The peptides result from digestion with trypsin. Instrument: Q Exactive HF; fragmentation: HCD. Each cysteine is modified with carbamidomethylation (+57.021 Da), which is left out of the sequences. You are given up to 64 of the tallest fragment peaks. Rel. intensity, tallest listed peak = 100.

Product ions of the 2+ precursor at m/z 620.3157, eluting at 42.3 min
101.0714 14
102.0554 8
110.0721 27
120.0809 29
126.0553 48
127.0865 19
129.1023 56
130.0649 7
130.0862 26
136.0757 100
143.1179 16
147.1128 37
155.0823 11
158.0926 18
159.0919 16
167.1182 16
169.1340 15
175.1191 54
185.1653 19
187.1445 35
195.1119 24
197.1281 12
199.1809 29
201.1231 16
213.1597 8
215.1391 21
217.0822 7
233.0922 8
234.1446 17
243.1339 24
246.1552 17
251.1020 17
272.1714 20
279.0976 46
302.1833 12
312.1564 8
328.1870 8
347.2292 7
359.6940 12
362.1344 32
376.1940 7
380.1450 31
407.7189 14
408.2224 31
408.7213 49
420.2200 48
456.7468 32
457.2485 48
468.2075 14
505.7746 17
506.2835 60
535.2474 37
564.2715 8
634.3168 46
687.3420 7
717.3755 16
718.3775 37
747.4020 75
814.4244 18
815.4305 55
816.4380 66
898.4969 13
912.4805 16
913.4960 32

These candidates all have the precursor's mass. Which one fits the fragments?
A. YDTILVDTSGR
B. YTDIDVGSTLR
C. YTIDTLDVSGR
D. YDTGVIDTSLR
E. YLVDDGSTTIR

Answer: A, YDTILVDTSGR. How many b and y ions does each candidate match? 7 for A, 3 for B, 2 for C, 3 for D and 1 for E.

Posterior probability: 0.99
Fragment ions: 136.0757 -> Y immonium, 158.0926 -> y1-NH3+, 175.1191 -> y1+, 251.1020 -> a2+, 279.0976 -> b2+, 328.1870 -> LVD internal, 362.1344 -> b3-H2O+, 380.1450 -> b3+, 420.2200 -> y4+, 535.2474 -> y5+, 634.3168 -> y6+, 747.4020 -> y7+